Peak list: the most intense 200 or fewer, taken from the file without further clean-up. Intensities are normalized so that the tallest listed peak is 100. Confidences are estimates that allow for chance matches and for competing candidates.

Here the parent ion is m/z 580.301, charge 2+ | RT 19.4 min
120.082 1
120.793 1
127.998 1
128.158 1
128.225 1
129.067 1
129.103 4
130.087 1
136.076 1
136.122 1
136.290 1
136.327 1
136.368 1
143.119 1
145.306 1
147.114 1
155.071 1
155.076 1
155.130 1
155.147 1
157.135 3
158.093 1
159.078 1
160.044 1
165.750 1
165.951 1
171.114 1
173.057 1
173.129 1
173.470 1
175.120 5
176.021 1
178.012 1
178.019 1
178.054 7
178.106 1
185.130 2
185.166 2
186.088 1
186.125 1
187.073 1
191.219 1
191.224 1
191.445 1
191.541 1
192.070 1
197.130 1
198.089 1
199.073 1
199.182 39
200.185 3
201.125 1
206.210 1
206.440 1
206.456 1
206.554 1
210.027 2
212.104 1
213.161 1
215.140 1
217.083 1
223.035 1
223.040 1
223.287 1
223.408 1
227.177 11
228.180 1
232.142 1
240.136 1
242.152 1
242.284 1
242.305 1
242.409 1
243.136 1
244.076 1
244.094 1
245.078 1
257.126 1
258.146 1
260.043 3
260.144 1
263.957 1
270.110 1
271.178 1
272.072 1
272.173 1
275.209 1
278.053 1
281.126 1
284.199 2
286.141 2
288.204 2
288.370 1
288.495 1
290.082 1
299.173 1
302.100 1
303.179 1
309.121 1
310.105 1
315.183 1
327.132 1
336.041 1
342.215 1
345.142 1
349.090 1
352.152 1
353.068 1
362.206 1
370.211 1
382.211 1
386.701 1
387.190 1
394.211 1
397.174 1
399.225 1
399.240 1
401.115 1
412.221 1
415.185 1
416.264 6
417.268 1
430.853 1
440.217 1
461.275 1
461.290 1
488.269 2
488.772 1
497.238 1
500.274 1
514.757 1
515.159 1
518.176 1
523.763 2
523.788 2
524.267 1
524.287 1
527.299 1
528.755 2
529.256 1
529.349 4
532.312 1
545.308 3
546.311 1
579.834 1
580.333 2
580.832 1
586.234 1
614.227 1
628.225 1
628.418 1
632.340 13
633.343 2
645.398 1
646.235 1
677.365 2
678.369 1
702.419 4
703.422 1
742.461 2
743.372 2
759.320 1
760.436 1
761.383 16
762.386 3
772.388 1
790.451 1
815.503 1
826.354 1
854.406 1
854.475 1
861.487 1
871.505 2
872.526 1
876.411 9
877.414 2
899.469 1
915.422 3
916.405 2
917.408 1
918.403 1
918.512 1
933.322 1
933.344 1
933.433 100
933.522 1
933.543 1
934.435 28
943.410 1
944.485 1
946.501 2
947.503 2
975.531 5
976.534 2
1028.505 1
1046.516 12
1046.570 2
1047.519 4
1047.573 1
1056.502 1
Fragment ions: 175.120 (y1 +R) | 288.204 (y2 +I) | 416.264 (y3 +Q) | 545.308 (y4 +E) | 632.340 (y5 +S) | 761.383 (y6 +E) | 876.411 (y7 +D) | 933.433 (y8 +G) | 1046.516 (y9 +L) | 523.763 (y9++) | 227.177 (b2 +LL) | 284.199 (b3 +G) | 399.225 (b4 +D) | 158.093 (y1-NH3) | 271.178 (y2-NH3) | 399.240 (y3-NH3) | 527.299 (y4-H2O) | 743.372 (y6-H2O) | 915.422 (y8-H2O) | 916.405 (y8-NH3) | 1028.505 (y9-H2O) | 514.757 (y9-H2O++) | 199.182 (a2) | 143.119 (LG-CO internal) | 171.114 (LG internal) | 173.057 (GD internal) | 199.073 (ES-H2O internal) | 217.083 (ES internal) | 242.152 (QI internal) | 245.078 (DE internal) | 286.141 (LGD internal) | 302.100 (GDE internal) | 327.132 (SEQ-H2O internal) | 345.142 (SEQ internal) | 415.185 (LGDE internal) | 200.185 (a2 isotope) | 228.180 (b2 isotope) | 417.268 (y3 isotope) | 524.267 (y9++ isotope) | 546.311 (y4 isotope) | 633.343 (y5 isotope) | 762.386 (y6 isotope) | 877.414 (y7 isotope) | 917.408 (y8-NH3 isotope) | 934.435 (y8 isotope) | 1047.519 (y9 isotope)
Best hit: LLGDESEQIR [99%]
PTMs: none | Formula: C48H82N14O19 | Theoretical neutral mass: 1158.5881 Da | Matched intensity: 69% | Backbone bonds with an ion: 9 of 9 | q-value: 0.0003 | Observed mass: 1158.587 Da

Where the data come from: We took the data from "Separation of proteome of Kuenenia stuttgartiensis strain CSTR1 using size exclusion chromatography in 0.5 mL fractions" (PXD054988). The sample material stems from Candidatus Kuenenia stuttgartensis. French press lysis, SEC (Superdex 200, 100 mM ammonium bicarbonate), GAPDH internal standard, DTT/IAA, trypsin digestion, C18 desalting, nano-LC-MS/MS on Orbitrap Fusion, 60 min gradient. Experimental condition: run type: fraction series; strain: CSTR1; material: cell extract; extract: size exclusion fraction F3 (0.5 mL); fraction: F3. The enzyme used for digestion was trypsin. MS instrument: Orbitrap Fusion | fragmentation: HCD.